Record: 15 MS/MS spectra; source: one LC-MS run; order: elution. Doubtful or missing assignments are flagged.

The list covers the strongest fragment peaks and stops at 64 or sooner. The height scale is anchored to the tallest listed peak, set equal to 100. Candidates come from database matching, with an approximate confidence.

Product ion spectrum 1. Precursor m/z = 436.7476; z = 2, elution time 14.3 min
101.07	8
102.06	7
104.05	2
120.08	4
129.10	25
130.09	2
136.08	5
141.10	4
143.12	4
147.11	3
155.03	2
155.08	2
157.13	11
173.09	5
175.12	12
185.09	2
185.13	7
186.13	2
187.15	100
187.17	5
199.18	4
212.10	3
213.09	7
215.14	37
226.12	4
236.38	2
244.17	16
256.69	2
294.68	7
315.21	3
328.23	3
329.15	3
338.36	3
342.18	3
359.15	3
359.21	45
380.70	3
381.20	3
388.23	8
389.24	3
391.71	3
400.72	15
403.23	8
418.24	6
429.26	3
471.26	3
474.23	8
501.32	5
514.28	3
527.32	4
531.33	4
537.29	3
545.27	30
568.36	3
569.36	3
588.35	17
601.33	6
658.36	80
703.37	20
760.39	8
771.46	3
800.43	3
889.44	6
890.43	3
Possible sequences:
* TLLADPSR, 0.99
Chemical formula: C37H65N11O13 | Share of listed intensity explained: 40%
Fragment annotation: 175.12 (y1), 187.15 (a2), 213.09 (internal DP), 215.14 (b2), 328.23 (b3), 342.18 (y3-NH3), 359.21 (y3), 474.23 (y4), 545.27 (y5)
Probable second peptide in the scan: LAEQVKAIEGDGKVER, charge 4, m/z 436.24; its peaks: 185.13 (b2), 403.23 (y3), 531.33 (y4), 588.35 (y5), 703.37 (y6), 889.44 (y8)

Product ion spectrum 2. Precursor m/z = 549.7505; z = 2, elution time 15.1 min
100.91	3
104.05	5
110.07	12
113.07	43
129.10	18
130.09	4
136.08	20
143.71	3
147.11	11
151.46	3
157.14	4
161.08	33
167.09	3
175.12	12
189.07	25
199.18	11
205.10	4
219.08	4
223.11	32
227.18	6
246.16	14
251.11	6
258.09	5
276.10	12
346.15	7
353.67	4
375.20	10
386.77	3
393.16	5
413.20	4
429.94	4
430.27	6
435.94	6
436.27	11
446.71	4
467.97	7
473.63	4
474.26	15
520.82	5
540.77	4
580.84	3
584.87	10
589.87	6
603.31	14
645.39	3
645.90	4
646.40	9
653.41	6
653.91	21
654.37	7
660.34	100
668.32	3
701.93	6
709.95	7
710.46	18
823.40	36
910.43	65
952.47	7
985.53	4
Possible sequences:
* GMSYGEVEAR, 0.99
Chemical formula: C45H71N13O17S | Share of listed intensity explained: 55%
Fragment annotation: 104.05 (immonium M), 136.08 (immonium Y), 161.08 (a2), 175.12 (y1), 189.07 (b2), 219.08 (internal MS), 223.11 (internal SY-CO), 246.16 (y2), 251.11 (internal SY), 258.09 (b3-H2O), 276.10 (b3), 375.20 (y3), 446.71 (y8-H2O++), 603.31 (y5), 660.34 (y6), 823.40 (y7), 910.43 (y8)

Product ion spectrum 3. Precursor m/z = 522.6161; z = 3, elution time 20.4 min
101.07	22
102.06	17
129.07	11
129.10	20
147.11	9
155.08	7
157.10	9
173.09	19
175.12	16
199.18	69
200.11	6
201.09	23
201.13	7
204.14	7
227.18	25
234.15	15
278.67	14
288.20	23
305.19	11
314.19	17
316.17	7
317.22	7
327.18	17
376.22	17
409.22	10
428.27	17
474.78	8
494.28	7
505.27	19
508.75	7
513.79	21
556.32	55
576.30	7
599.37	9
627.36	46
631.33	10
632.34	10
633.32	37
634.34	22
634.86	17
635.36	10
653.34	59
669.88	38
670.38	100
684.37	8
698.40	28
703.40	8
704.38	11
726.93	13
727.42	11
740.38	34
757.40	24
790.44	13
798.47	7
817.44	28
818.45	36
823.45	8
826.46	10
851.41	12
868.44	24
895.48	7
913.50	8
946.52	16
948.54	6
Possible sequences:
* RSLAQAAQSPFYAR, 0.99
Chemical formula: C69H108N22O20 | Share of listed intensity explained: 35%
Fragment annotation: 101.07 (immonium Q), 175.12 (y1), 278.67 (b5++), 305.19 (b6-H2O++), 314.19 (b6++), 327.18 (y5++), 409.22 (y3), 428.27 (b4), 556.32 (b5), 599.37 (a6), 627.36 (b6), 653.34 (y5), 698.40 (b7), 740.38 (y6), 798.47 (a8), 826.46 (b8), 851.41 (y7-NH3), 868.44 (y7), 895.48 (b9-H2O), 913.50 (b9)

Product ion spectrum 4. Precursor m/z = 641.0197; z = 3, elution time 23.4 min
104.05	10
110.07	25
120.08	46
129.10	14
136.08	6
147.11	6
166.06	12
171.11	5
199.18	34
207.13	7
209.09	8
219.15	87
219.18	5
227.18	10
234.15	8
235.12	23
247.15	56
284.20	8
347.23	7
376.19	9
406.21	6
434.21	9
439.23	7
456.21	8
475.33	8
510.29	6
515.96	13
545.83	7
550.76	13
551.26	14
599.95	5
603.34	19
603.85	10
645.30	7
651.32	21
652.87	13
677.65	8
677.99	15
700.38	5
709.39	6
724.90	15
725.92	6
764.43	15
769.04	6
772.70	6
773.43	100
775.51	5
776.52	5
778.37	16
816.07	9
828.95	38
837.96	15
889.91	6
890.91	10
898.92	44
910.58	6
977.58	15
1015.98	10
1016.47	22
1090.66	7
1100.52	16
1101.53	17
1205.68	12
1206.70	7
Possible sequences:
* FVEPGSVDLSDTAKKLSK, 0.99
Chemical formula: C85H141N21O29 | Share of listed intensity explained: 51%
Fragment annotation: 120.08 (immonium F), 129.10 (y1-H2O), 147.11 (y1), 219.15 (a2), 234.15 (y2), 247.15 (b2), 347.23 (y3), 376.19 (b3), 456.21 (internal PGSVD), 475.33 (y4), 545.83 (y10++), 603.34 (y11++), 652.87 (y12++), 724.90 (y14++), 764.43 (y15-H2O++), 773.43 (y15++), 775.51 (y7), 828.95 (y16-H2O++), 837.96 (y16++), 977.58 (y9), 1090.66 (y10), 1205.68 (y11)
Probable second peptide in the scan: ILGLMPHPEAFNHPTNHPDYTR, charge 4, m/z 640.07; its peaks: 227.18 (b2), 284.20 (b3), 439.23 (y3), 651.32 (y5), 1100.52 (y9)

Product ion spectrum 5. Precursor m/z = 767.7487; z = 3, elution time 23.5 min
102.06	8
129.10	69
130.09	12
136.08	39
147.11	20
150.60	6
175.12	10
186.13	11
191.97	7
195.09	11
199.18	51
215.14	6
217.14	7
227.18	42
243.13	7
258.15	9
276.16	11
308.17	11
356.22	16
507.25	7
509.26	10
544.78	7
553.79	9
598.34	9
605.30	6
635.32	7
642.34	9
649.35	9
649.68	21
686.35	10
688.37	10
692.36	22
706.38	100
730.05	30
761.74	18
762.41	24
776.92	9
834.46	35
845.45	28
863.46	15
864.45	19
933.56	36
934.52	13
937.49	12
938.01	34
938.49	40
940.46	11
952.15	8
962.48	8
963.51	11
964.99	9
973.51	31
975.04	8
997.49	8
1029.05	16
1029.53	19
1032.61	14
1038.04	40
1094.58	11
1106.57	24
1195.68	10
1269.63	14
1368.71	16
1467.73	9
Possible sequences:
* ILEAGQHNATAYVVKPFSVEK, 0.99
Chemical formula: C105H165N27O31 | Share of listed intensity explained: 75%
Fragment annotation: 102.06 (immonium E), 129.10 (y1-H2O), 130.09 (y1-NH3), 136.08 (immonium Y), 147.11 (y1), 199.18 (a2), 215.14 (internal LE-CO), 227.18 (b2), 243.13 (internal LE), 258.15 (y2-H2O), 276.16 (y2), 356.22 (b3), 509.26 (b10-H2O++), 544.78 (b11-H2O++), 553.79 (b11++), 598.34 (y10++), 635.32 (b12++), 649.35 (y18+++), 688.37 (y6-H2O), 692.36 (y19+++), 706.38 (y6), 730.05 (y20+++), 761.74 (prec-H2O+++), 776.92 (y14++), 834.46 (y7), 845.45 (y15++), 863.46 (b8), 933.56 (y8), 938.01 (y17++), 964.99 (y18-NH3++), 973.51 (y18++), 1029.05 (y19-H2O++), 1029.53 (y19-NH3++), 1032.61 (y9), 1038.04 (y19++), 1094.58 (y20++), 1106.57 (b11), 1195.68 (y10), 1269.63 (b12), 1368.71 (b13)

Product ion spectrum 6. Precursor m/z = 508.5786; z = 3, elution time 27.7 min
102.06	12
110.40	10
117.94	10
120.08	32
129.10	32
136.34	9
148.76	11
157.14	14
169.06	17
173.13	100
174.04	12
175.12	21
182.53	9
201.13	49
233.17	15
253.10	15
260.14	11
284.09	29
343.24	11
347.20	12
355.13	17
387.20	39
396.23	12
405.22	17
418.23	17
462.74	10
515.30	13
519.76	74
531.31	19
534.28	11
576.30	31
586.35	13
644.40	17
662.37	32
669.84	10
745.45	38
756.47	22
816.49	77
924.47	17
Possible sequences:
* EGDAINDFFKPDR, 0.99
Chemical formula: C67H98N18O23 | Share of listed intensity explained: 39%
Fragment annotation: 102.06 (a1), 120.08 (immonium F), 169.06 (b2-H2O), 175.12 (y1), 284.09 (b3-H2O), 355.13 (b4-H2O), 387.20 (y3), 405.22 (y6++), 462.74 (y7++), 515.30 (y4), 519.76 (y8++), 576.30 (y9++), 662.37 (y5), 924.47 (y7)

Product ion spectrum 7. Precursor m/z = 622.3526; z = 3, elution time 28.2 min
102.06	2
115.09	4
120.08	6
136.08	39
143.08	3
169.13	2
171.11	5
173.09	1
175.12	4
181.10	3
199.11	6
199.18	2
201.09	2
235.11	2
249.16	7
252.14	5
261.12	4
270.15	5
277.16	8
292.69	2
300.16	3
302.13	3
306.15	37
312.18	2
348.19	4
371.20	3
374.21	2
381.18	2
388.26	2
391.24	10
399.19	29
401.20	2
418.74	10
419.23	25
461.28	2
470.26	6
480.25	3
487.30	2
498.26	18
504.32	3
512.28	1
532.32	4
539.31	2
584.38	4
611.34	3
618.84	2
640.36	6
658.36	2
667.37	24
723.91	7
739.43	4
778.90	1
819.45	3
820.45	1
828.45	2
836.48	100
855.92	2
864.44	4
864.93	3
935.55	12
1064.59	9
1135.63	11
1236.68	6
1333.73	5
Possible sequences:
* AAYLIPTAEVPVTNLHR, 0.99
Chemical formula: C85H137N23O24 | Share of listed intensity explained: 89%
Fragment annotation: 102.06 (immonium E), 115.09 (a2), 136.08 (immonium Y), 143.08 (b2), 171.11 (internal PT-CO), 173.09 (internal TA), 175.12 (y1), 181.10 (internal PT-H2O), 199.11 (internal PT), 201.09 (internal AE), 235.11 (internal AY), 249.16 (internal YL-CO), 252.14 (internal PTA-H2O), 270.15 (internal PTA), 277.16 (internal YL), 300.16 (internal AEV), 302.13 (internal TAE), 306.15 (b3), 312.18 (y2), 348.19 (internal AYL), 391.24 (a4), 399.19 (internal PTAE), 401.20 (internal TAEV), 418.74 (y7++), 419.23 (b4), 461.28 (internal AYLI), 487.30 (internal YLIP), 498.26 (internal PTAEV), 504.32 (a5), 532.32 (b5), 539.31 (y4), 618.84 (y11++), 640.36 (y5), 658.36 (y12-H2O++), 667.37 (y12++), 723.91 (y13++), 739.43 (y6), 819.45 (y7-NH3), 836.48 (y7), 935.55 (y8), 1064.59 (y9), 1135.63 (y10), 1236.68 (y11), 1333.73 (y12)

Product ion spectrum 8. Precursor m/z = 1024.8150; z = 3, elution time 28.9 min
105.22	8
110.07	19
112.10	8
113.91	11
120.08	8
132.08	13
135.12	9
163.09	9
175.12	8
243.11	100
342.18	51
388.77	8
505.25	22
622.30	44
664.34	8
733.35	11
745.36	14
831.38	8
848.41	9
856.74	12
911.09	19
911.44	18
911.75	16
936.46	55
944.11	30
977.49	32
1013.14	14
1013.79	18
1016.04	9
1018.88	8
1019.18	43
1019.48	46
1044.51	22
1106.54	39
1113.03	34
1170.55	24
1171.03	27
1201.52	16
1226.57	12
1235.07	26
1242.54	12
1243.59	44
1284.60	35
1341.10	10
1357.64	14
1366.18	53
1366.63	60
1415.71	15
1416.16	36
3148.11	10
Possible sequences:
* NQVYVEDHSEPLGDFVHENQAAEAFAR, 0.99
Chemical formula: C134H194N38O46 | Share of listed intensity explained: 59%
Fragment annotation: 110.07 (immonium H), 120.08 (immonium F), 175.12 (y1), 243.11 (b2), 342.18 (b3), 505.25 (b4), 622.30 (y11++), 664.34 (y6), 733.35 (b6), 745.36 (y13++), 831.38 (y15++), 911.09 (y24+++), 936.46 (y17++), 944.11 (y25+++), 977.49 (y9), 1044.51 (y19++), 1106.54 (y10), 1113.03 (y20++), 1170.55 (y21++), 1201.52 (b10), 1226.57 (y11-NH3), 1235.07 (y22++), 1243.59 (y11), 1284.60 (y23++), 1357.64 (y24-NH3++)

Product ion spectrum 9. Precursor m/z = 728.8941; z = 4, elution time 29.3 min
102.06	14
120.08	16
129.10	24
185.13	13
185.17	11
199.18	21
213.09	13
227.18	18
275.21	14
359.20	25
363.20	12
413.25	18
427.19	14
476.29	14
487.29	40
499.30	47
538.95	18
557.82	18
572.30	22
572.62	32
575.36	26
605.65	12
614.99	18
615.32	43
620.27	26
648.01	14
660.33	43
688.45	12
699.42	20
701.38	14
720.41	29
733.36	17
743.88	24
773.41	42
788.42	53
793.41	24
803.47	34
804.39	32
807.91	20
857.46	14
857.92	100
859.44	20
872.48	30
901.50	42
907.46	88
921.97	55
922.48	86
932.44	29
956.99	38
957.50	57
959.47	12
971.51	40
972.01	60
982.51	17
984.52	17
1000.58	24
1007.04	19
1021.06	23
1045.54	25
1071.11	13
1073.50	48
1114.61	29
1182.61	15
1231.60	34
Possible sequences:
* LRHPSQMVHVGDEVEVVVLSVDPDKK, 0.90
Chemical formula: C127H210N36O40S | Share of listed intensity explained: 35%
Fragment annotation: 102.06 (immonium E), 129.10 (y1-H2O), 275.21 (y2), 427.19 (internal VDPD), 476.29 (y13+++), 487.29 (y4), 701.38 (y6), 743.88 (b13++), 788.42 (y7), 793.41 (b14++), 857.92 (b15++), 901.50 (y8), 907.46 (b16++), 956.99 (b17++), 957.50 (b17++ iso1), 971.51 (prec+++), 982.51 (y18++), 1000.58 (y9)

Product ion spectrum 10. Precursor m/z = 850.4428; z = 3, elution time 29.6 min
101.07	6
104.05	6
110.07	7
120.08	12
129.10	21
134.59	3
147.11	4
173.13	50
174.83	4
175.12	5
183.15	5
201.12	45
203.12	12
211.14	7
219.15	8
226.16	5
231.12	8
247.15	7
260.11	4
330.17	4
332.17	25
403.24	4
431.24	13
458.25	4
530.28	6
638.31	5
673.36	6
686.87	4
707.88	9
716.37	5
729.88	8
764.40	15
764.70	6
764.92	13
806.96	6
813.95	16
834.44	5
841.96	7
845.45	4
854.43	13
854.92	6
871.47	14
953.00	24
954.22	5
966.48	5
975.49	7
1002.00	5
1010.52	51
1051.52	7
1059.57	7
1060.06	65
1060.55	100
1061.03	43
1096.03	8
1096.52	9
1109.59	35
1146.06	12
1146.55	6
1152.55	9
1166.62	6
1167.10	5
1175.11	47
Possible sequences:
* TVMVVDYDVLARQPGATENTTLR, 0.99
Chemical formula: C109H181N31O37S | Share of listed intensity explained: 54%
Fragment annotation: 101.07 (immonium Q), 104.05 (immonium M), 173.13 (a2), 175.12 (y1), 201.12 (b2), 203.12 (internal VM-CO), 231.12 (internal VM), 332.17 (b3), 403.24 (a4), 431.24 (b4), 530.28 (y10++), 673.36 (b12-NH3++), 707.88 (y13++), 716.37 (y6-NH3), 813.95 (y15++), 834.44 (y7), 871.47 (y16++), 953.00 (y17++), 1002.00 (y18-NH3++), 1010.52 (y18++), 1051.52 (y19-NH3++), 1060.06 (y19++), 1109.59 (y20++), 1175.11 (y21++)

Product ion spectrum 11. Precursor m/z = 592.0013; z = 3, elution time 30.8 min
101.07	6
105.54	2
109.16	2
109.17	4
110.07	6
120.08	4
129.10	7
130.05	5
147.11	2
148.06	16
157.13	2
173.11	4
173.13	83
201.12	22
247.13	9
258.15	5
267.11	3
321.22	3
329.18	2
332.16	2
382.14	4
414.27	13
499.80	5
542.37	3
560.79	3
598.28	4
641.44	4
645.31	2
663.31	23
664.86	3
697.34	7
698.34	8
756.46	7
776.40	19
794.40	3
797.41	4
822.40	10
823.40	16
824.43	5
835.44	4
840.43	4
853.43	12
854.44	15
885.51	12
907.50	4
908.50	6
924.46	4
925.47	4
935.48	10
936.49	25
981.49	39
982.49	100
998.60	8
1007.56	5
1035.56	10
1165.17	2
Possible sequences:
* HEDPLAIIEDVKPGLK, 0.99
Chemical formula: C80H132N20O25 | Share of listed intensity explained: 21%
Fragment annotation: 110.07 (immonium H), 129.10 (y1-H2O), 147.11 (y1), 267.11 (b2), 321.22 (y6++), 332.16 (b6++), 382.14 (b3), 414.27 (y4), 499.80 (y9++), 542.37 (y5), 641.44 (y6), 663.31 (b6), 756.46 (y7), 776.40 (b7), 885.51 (y8), 998.60 (y9)

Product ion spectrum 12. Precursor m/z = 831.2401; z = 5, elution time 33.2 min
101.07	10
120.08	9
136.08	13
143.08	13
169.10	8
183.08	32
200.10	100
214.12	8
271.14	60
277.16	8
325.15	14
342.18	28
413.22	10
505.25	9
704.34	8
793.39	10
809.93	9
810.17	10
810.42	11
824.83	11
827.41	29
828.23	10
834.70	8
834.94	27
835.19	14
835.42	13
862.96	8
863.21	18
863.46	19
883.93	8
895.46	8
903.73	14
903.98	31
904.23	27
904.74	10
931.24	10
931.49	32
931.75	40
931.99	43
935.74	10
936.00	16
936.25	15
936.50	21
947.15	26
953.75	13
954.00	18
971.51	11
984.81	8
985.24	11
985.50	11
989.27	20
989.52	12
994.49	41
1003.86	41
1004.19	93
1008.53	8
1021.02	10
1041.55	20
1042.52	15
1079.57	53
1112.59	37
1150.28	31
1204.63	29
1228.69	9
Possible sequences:
* AQAAAQYLVNLGIGADRLSTVSYGKERPLDPGTSEAAYAK, 0.90
Chemical formula: C182H291N51O60 | Share of listed intensity explained: 51%
Fragment annotation: 101.07 (immonium Q), 136.08 (immonium Y), 143.08 (internal AA), 183.08 (b2-NH3), 200.10 (b2), 214.12 (internal VN), 271.14 (b3), 277.16 (internal YL), 325.15 (b4-NH3), 342.18 (b4), 413.22 (b5), 704.34 (b7), 895.46 (y17++), 947.15 (y27+++), 994.49 (y10), 1003.86 (y29+++), 1004.19 (y29+++ iso1), 1041.55 (y30+++), 1079.57 (y31+++), 1112.59 (y32+++), 1150.28 (y33+++), 1204.63 (y34+++)

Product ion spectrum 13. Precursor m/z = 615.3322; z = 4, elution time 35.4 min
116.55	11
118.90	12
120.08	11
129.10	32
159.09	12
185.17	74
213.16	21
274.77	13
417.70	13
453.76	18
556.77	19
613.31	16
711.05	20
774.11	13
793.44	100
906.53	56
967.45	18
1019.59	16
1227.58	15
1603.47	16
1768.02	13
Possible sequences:
* VLDPSPHAAFGSPYLIGGWFAKK, 0.60
Fragment annotation: 120.08 (immonium F), 129.10 (y1-H2O), 159.09 (immonium W), 185.17 (a2), 213.16 (b2), 453.76 (y8++), 711.05 (y20+++), 793.44 (y7), 906.53 (y8)

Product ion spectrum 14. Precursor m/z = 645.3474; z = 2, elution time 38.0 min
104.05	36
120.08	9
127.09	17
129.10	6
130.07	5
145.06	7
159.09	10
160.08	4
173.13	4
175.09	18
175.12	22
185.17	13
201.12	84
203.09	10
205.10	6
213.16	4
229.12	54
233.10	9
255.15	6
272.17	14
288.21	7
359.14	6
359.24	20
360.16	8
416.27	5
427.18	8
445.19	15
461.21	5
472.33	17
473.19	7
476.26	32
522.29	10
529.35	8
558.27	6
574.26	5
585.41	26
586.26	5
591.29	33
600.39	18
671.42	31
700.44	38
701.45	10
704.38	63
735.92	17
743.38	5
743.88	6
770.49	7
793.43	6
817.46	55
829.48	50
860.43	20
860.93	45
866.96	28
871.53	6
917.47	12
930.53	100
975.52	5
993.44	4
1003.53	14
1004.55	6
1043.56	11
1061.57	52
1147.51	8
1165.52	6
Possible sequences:
* DLMTEDLIALR, 0.99
Chemical formula: C55H96N14O19S | Share of listed intensity explained: 47%
Fragment annotation: 104.05 (immonium M), 175.12 (y1), 201.12 (a2), 205.10 (internal MT-CO), 229.12 (b2), 233.10 (internal MT), 288.21 (y2), 359.24 (y3), 360.16 (b3), 461.21 (b4), 472.33 (y4), 522.29 (y9-H2O++), 585.41 (y5), 700.44 (y6), 829.48 (y7), 930.53 (y8), 1043.56 (y9-H2O), 1061.57 (y9)
Probable second peptide in the scan: AMFDERGWATVAALQLR, charge 3, m/z 645.67; its peaks: 203.09 (b2), 416.27 (y3), 529.35 (y4), 600.39 (y5), 671.42 (y6), 770.49 (y7), 993.44 (b8), 1165.52 (b10)

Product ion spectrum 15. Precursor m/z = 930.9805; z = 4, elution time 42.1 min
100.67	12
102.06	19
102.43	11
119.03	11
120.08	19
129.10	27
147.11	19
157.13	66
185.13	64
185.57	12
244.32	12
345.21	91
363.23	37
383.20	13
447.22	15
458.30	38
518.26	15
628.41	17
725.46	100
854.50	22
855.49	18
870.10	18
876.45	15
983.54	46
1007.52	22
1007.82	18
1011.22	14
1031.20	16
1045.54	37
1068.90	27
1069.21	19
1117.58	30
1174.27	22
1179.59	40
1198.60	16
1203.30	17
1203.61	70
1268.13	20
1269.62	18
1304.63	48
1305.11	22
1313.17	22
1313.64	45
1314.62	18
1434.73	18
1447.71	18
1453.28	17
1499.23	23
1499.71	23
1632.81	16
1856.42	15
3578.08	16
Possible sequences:
* LAGEFLADIEKETVDFRPNYDNSLEEPAVLPTK, 0.90
Chemical formula: C167H258N40O56 | Share of listed intensity explained: 60%
Fragment annotation: 102.06 (immonium E), 120.08 (immonium F), 129.10 (y1-H2O), 147.11 (y1), 157.13 (a2), 185.13 (b2), 345.21 (y3), 363.23 (y7++), 458.30 (y4), 518.26 (b5), 628.41 (y6), 725.46 (y7), 854.50 (y8), 983.54 (y9), 1007.52 (b18-H2O++), 1045.54 (y18++), 1117.58 (y29+++), 1179.59 (y31+++), 1203.61 (b21-H2O++), 1269.62 (b22++), 1304.63 (b23-NH3++)

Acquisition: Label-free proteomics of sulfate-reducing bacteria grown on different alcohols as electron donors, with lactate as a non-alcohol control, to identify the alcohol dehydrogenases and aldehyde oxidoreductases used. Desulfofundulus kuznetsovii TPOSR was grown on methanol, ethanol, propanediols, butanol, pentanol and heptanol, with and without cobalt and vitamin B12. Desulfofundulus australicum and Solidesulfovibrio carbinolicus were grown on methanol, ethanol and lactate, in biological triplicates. Sample details: material: cells; genotype: wild type; treatment: electron donor: ethanol; dose: 20 mM; medium: sulfate basal medium with cobalt and vitamin B12; time: mid-exponential phase. Enzymatic digestion was performed using trypsin. MS/MS on Orbitrap Exploris 480, fragmentation by HCD.